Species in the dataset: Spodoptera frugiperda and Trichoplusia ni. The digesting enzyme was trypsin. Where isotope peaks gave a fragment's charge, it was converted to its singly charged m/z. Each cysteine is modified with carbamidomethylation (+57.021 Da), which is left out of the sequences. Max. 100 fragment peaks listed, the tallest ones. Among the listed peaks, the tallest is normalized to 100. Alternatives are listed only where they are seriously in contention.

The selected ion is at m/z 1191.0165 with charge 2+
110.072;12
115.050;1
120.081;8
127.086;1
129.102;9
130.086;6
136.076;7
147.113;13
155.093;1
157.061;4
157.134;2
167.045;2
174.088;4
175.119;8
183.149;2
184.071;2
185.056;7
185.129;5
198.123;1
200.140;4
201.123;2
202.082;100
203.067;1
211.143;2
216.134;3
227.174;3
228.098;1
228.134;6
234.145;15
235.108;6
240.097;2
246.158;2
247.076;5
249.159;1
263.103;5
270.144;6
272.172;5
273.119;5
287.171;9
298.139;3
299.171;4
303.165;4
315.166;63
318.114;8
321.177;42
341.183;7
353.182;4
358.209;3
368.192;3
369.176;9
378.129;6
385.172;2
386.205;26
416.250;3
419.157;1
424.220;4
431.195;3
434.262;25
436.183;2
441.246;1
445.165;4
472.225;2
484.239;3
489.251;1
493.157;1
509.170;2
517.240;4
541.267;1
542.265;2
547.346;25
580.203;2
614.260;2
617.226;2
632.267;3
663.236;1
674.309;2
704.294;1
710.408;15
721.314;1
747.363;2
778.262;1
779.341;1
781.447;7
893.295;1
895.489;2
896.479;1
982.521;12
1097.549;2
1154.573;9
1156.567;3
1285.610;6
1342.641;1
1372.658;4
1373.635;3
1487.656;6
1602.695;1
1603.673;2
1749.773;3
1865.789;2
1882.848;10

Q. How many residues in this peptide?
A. A total of 22 residues.

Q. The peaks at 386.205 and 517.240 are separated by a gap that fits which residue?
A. Here the gap is 131.035, a match for methionine (M) with its residue mass of 131.040.

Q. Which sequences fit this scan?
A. SNIAMDFDDSMGDSNAYLLSSK, secure, 99%

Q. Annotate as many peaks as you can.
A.
imm F	120.081
y1-H2O	129.102
y1-NH3	130.086
imm Y	136.076
y1	147.113
internal IA-CO	157.134
a2	174.088
b2-H2O	184.071
b2-NH3	185.056
internal IA	185.129
internal NI-CO	200.140
internal LS	201.123
b2	202.082
internal DS	203.067
y2-H2O	216.134
internal LL	227.174
internal NI	228.134
y2	234.145
internal AY	235.108
internal MD	247.076
internal DF	263.103
internal SNA	273.119
a3	287.171
b3-NH3	298.139
internal NIA	299.171
y3-H2O	303.165
b3	315.166
internal AMD	318.114
y3	321.177
a4	358.209
b4-H2O	368.192
b4-NH3	369.176
internal DFD	378.129
b4	386.205
y4-H2O	416.250
internal IAMD	431.195
y4	434.262
internal SNAY	436.183
a5	489.251
internal DFDD	493.157
internal MDFD	509.170
b5	517.240
y5	547.346
b6-H2O	614.260
b6	632.267
y6	710.408
b7	779.341
y7	781.447
y8	895.489
y9	982.521
y10	1097.549
y11	1154.573
y12	1285.610
y15	1602.695
y16	1749.773

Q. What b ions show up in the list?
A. b2, b3, b4, b5, b6 and b7.

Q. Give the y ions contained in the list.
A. y1, y2, y3, y4, y5, y6, y7, y8, y9, y10, y11, y12, y15 and y16.

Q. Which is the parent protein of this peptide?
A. Kinesin-related protein 4 (LOC118263352, A0A9R0F4D2, Spodoptera frugiperda), residues 1947 to 1968 (not unique: other genes encoding it, 1).